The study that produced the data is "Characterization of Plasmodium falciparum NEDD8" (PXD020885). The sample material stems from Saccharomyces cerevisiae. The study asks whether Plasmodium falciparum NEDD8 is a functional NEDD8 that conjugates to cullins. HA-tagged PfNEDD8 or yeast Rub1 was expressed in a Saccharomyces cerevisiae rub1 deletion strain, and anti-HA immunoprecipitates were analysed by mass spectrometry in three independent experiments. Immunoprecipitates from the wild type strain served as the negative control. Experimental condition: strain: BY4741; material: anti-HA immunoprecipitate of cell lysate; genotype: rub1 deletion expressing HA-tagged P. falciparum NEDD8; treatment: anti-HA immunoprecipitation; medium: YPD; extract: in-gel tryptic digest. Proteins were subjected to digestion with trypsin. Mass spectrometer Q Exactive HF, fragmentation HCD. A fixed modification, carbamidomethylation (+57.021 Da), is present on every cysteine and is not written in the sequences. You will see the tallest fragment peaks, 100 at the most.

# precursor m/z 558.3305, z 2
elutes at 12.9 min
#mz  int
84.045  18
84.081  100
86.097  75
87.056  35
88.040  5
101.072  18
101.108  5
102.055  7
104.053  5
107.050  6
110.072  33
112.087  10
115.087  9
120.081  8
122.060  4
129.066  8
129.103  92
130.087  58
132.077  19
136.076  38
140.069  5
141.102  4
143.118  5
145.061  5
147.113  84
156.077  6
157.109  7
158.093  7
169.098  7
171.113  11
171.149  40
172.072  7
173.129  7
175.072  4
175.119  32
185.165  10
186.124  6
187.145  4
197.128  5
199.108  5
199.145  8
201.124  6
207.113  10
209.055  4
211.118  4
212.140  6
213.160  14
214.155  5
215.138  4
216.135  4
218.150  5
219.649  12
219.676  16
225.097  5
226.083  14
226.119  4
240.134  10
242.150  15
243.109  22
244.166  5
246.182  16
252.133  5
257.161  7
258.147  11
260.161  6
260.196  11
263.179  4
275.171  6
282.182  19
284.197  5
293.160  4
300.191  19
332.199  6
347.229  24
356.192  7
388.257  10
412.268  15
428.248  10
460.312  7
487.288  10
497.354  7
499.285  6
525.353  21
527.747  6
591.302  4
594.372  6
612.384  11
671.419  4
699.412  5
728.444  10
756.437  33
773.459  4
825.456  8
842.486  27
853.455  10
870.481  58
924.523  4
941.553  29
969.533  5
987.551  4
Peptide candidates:
#1 RAALLSSGNVK - 99%
PTMs: none; Precursor error: +0.5 ppm; Intensity explained: 50%; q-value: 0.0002; Protein's organism: Saccharomyces cerevisiae; Precursor neutral mass: 1114.646 Da
Interpreted peaks: 84.08 = immonium K-NH3, 86.10 = immonium L/I, 87.06 = immonium N, 101.11 = immonium K, 112.09 = immonium R-NH3, 129.10 = y1-H2O, 130.09 = y1-NH3, 147.11 = y1, 211.12 = b2-NH3, 246.18 = y2, 263.18 = b5^2, 412.27 = b4, 497.35 = a5, 525.35 = b5, 591.30 = y6, 594.37 = b6-H2O, 612.38 = b6, 671.42 = a7, 699.41 = b7, 728.44 = a8, 756.44 = b8, 842.49 = a9, 853.46 = b9-NH3, 870.48 = b9, 941.55 = y10-H2O